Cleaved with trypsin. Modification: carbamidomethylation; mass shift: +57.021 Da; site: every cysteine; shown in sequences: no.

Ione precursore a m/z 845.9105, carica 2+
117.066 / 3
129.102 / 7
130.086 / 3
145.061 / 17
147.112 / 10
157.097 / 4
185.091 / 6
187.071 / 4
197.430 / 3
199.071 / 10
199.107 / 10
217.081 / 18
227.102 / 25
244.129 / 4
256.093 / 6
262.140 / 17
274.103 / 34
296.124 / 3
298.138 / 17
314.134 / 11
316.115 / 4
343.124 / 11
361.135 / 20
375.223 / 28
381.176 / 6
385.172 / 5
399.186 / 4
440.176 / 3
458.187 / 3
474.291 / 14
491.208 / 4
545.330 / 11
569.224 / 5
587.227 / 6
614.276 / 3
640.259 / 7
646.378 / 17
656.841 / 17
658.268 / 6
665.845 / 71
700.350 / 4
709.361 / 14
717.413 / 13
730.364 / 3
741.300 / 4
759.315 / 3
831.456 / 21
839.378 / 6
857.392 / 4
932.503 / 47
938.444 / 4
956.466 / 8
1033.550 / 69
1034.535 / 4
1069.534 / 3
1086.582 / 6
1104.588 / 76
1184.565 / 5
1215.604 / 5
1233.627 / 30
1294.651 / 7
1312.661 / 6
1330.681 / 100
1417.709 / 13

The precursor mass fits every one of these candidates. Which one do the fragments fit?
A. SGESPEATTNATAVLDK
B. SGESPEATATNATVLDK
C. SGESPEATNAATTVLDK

A fits best.

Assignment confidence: 99%
Ions assigned: 147.11 is y1, 262.14 is y2, 375.22 is y3, 474.29 is y4, 545.33 is y5, 646.38 is y6, 717.41 is y7, 831.46 is y8, 932.50 is y9, 1033.55 is y10, 1104.59 is y11, 1233.63 is y12, 1330.68 is y13, 665.85 is y13^2, 1417.71 is y14, 709.36 is y14^2, 145.06 is b2, 274.10 is b3, 361.14 is b4, 458.19 is b5, 587.23 is b6, 658.27 is b7, 759.32 is b8, 129.10 is y1-H2O, 130.09 is y1-NH3, 244.13 is y2-H2O, 1086.58 is y11-H2O, 1312.66 is y13-H2O, 656.84 is y13-H2O^2, 700.35 is y14-H2O^2, 256.09 is b3-H2O, 343.12 is b4-H2O, 440.18 is b5-H2O, 569.22 is b6-H2O, 640.26 is b7-H2O, 741.30 is b8-H2O, 117.07 is a2, 157.10 is internal SP-CO, 185.09 is internal SP, 187.07 is internal GE, 199.07 is internal ES-H2O, 199.11 is internal PE-CO, 217.08 is internal ES, 227.10 is internal PE, 296.12 is internal ESP-H2O, 298.14 is internal PEA, 314.13 is internal ESP, 385.17 is internal SPEA, 399.19 is internal PEAT, 614.28 is internal PEATTN